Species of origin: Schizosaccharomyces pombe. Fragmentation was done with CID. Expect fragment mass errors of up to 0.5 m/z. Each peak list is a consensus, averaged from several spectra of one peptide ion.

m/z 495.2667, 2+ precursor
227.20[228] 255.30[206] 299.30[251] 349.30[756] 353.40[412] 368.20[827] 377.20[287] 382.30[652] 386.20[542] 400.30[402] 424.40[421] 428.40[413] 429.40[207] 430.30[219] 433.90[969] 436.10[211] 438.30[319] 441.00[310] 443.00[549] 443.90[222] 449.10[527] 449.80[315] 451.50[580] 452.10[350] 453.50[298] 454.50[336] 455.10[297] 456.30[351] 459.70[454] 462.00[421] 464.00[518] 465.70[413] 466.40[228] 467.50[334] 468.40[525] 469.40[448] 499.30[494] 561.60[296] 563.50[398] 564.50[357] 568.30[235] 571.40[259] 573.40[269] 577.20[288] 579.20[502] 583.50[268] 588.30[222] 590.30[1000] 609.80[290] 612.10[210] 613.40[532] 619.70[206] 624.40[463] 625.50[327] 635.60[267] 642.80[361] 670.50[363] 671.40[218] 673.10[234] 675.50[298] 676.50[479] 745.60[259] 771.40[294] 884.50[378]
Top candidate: AQTVVNGTLS
Match probability: 90%
Molecular formula: C41H72N12O16 | Cleavages seen: 6 of 9 | Species: Schizosaccharomyces pombe | Residues the ladder does not order: A1-V4
Peak assignments:
- y4, 377.20
- b4, 400.30
- b5, 499.30
- y6-NH3, 573.40
- y6, 590.30
- b6, 613.40
- b7, 670.50
- b8, 771.40
- b9, 884.50